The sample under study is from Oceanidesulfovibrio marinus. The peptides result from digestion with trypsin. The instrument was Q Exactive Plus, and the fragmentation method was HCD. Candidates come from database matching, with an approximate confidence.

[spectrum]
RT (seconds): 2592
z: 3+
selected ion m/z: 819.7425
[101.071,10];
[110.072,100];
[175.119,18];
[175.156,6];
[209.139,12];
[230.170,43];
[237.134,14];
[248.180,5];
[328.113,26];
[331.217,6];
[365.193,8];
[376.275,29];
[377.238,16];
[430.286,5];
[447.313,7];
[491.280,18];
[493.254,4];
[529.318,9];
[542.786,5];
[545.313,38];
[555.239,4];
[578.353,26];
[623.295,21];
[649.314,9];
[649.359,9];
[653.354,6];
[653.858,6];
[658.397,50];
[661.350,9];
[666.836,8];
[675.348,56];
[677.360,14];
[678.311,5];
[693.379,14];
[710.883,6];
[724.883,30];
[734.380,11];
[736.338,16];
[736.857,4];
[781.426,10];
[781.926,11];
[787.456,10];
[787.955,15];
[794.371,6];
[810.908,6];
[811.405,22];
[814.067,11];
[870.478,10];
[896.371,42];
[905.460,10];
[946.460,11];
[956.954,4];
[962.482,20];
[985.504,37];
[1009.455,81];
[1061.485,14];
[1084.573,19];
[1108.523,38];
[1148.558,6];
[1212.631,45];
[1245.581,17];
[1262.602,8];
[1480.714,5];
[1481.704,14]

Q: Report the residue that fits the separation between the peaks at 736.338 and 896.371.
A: The gap equals 160.033 and corresponds to cysteine (C) with carbamidomethylation, which has a residue mass of 160.031.

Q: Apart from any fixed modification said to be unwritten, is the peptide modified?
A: Yes, modified as follows: a TMT 6/10/11-plex tag on the N-terminus, carbamidomethylation on C13 and carbamidomethylation on C18.

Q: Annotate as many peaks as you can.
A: 101.071 immonium Q, 110.072 immonium H, 175.119 y1, 209.139 internal HV-CO, 230.170 intact tag, 237.134 internal HV, 328.113 internal PDD, 331.217 b1, 365.193 internal VQH, 430.286 b2, 545.313 b3, 555.239 internal PDDVQ, 623.295 y11++, 649.314 y6, 658.397 b4, 666.836 b10-NH3++, 675.348 b10++, 724.883 b11++, 736.338 y7, 736.857 y13++, 781.426 b12++, 781.926 b12++ M+1, 794.371 y14++, 814.067 parent-NH3+++, 870.478 b6, 896.371 y8, 956.954 y17++, 985.504 b7, 1009.455 y9, 1084.573 b8, 1108.523 y10, 1212.631 b9, 1245.581 y11

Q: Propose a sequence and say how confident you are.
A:
1. (tmt)-TVDIPDDVQHVIC(cam)SGSGC(cam)LR, 0.99

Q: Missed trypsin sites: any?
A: No missed sites.

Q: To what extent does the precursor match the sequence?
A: The deviation from the calculated m/z of 819.7403 is +2.7 ppm.